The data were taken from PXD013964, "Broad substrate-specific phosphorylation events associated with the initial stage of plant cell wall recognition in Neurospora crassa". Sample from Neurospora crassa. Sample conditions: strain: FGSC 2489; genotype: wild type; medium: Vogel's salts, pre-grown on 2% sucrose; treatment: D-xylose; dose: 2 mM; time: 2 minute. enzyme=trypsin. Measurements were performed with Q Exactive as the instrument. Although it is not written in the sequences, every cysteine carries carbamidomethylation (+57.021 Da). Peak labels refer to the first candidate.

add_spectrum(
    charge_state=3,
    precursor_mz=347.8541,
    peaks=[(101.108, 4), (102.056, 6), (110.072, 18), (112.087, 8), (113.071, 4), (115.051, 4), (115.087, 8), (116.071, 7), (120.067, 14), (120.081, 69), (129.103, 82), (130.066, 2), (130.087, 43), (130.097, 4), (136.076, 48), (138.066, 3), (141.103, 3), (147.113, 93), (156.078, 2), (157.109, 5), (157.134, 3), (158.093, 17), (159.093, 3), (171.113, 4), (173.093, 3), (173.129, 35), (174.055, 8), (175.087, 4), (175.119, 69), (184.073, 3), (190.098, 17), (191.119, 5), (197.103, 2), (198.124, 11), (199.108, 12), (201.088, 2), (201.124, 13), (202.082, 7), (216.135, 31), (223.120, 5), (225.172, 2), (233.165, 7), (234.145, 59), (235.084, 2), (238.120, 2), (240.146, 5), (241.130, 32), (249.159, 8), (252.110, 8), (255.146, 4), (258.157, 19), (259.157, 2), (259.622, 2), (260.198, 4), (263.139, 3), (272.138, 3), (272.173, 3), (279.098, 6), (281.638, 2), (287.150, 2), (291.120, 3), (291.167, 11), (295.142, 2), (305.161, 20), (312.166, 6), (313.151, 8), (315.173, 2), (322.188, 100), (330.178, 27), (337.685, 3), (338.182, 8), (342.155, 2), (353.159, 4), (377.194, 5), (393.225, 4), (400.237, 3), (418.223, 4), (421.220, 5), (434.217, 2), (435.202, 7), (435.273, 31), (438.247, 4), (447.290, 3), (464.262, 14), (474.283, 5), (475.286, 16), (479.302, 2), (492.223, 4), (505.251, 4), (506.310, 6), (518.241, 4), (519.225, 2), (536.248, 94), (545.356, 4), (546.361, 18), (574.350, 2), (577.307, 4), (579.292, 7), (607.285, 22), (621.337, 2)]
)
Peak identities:
| m/z | ion |
|---|---|
| 175.119 | y1 +R |
| 322.188 | y2 +F |
| 435.273 | y3 +L |
| 506.310 | y4 +A |
| 621.337 | y5 +D |
| 258.157 | b2 +TR |
| 421.220 | b3 +Y |
| 536.248 | b4 +D |
| 607.285 | b5 +A |
| 157.109 | y1-H2O |
| 158.093 | y1-NH3 |
| 305.161 | y2-NH3 |
| 240.146 | b2-H2O |
| 241.130 | b2-NH3 |
| 518.241 | b4-H2O |
| 519.225 | b4-NH3 |
| 259.622 | b4-H2O++ |
| 295.142 | b5-H2O++ |
| 393.225 | a3 |
| 579.292 | a5 |
| 279.098 | int(YD) |
| 435.202 | int(RYD) |
| 112.087 | R-NH3 immonium |
| 120.081 | F immonium |
| 136.076 | Y immonium |
Best match: TRYDALFR - firm
PTMs: none
Formula: C47H72N14O13
Calculated mass: 1040.5403 Da
Mass error: +0.1 ppm
Bonds covered: 6 of 7
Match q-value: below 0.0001